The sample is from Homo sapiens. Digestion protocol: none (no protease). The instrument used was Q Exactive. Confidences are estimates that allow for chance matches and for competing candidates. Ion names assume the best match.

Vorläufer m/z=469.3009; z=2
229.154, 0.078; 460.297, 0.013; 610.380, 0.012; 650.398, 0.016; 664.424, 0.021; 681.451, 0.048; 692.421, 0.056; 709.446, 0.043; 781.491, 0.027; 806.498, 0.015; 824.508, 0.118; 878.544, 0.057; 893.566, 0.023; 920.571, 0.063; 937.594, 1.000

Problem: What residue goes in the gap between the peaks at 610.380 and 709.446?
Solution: Peak-to-peak difference 99.066; matches valine (V), residue mass 99.068.

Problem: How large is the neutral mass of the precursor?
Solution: From (m/z − 1.00728) × 2 we get 936.587 Da.

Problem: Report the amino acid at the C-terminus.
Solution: Leucine or isoleucine (L/I).

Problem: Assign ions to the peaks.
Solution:
* 229.154 = y2
* 781.491 = y7
* 610.380 = b5
* 709.446 = b6
* 806.498 = b7
* 692.421 = b6-17
* 681.451 = a6
* 460.297 = precursor-18^2+
* 937.594 = precursor

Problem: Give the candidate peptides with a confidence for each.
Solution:
#1 RPRVTVPL (85%)
#2 RRVPLSPL (10%)
Another sequence also explains some of the peaks.

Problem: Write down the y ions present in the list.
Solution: y2 and y7.

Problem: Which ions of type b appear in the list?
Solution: b5, b6 and b7.

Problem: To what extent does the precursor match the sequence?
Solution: Theory gives m/z 469.3007; the error is then +0.4 ppm.

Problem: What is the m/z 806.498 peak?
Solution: m/z 806.498 = b7; the first 7 residues (RPRVTVP), charge 1+.